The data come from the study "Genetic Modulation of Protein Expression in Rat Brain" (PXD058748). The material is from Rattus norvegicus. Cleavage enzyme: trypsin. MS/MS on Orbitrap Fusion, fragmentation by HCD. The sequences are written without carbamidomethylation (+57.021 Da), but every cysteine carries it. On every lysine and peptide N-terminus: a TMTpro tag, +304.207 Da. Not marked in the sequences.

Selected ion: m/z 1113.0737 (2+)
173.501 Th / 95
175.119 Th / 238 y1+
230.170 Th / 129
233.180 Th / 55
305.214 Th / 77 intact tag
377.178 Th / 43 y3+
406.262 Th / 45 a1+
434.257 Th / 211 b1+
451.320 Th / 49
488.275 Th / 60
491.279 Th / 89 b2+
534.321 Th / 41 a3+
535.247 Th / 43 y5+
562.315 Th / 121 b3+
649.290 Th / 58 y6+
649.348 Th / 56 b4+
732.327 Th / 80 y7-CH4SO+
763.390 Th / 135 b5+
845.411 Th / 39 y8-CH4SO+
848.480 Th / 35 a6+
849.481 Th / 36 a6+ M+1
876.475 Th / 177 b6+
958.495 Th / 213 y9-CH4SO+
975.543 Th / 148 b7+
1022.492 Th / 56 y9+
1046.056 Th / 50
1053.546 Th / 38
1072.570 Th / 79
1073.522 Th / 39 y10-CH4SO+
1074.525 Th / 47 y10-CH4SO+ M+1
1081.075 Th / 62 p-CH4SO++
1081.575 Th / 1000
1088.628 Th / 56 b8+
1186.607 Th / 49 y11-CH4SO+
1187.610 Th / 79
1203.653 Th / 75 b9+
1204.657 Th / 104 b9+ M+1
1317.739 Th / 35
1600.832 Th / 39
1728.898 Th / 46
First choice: EGASNLVIDLIM[Oxidation]NASSDR (prob. 99%)
Mass error: -0.1 ppm
Intensity explained: 57%
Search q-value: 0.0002
Protein's organism: Rattus norvegicus
Observed mass: 2224.133 Da
Order not fixed by the main ion series: L10-M12, A14-S15, S16-D17